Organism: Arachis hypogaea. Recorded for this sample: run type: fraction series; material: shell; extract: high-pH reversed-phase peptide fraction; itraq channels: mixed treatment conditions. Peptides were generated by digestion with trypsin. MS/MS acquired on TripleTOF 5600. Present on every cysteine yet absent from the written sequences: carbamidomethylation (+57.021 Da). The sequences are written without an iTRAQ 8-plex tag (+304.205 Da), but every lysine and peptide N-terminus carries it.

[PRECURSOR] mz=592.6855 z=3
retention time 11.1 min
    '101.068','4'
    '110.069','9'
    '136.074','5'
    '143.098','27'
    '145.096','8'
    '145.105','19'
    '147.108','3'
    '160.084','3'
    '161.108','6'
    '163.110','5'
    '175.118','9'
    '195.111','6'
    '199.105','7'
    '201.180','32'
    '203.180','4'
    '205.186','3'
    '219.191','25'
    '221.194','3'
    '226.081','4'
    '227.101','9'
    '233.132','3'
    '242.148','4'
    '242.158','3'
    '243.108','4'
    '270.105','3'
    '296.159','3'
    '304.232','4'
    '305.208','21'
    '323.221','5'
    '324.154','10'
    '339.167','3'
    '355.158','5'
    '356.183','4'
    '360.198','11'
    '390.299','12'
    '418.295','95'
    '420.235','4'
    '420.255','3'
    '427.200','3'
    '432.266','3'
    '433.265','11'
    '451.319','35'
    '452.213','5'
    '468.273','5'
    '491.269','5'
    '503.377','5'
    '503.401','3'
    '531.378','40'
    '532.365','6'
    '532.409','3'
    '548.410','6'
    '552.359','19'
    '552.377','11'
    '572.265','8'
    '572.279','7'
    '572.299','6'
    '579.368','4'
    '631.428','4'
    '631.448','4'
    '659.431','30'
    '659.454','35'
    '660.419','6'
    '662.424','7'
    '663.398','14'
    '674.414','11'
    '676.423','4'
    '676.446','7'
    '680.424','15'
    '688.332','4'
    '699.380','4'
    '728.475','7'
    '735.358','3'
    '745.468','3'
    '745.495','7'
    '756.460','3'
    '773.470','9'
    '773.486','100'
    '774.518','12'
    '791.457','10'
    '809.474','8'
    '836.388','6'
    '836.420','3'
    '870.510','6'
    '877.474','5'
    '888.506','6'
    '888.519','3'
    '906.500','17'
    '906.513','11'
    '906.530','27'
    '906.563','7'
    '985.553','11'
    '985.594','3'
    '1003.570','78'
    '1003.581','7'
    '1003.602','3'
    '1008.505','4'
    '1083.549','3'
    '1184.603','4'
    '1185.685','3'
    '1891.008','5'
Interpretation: ILQNPPEQTK - 99%
PTMs: only the fixed ones
Precursor error: -3.1 ppm
Share of listed intensity explained: 51%
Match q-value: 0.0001
Precursor neutral mass: 1775.035 Da
Stretches of unproven order: none
Assigned peaks:
ion	m/z
b4	773.486
b1	418.295
y6	1003.570
b2	531.378
y1	451.319
b3	659.431
y2	552.359
y3	680.424
y3-NH3	663.398
a1	390.299
y5	906.513
y6-H2O	985.553
internal PPE	324.154
y4-H2O	791.457
internal PE	227.101
y4	809.474
y3-H2O	662.424
internal PE-CO	199.105
internal PP	195.111
y5-H2O	888.506
internal PPEQ	452.213
internal PEQ	355.158
a2	503.377
internal LQ	242.148
internal QN	243.108
a3	631.448
b4-NH3	756.460
prec++	888.519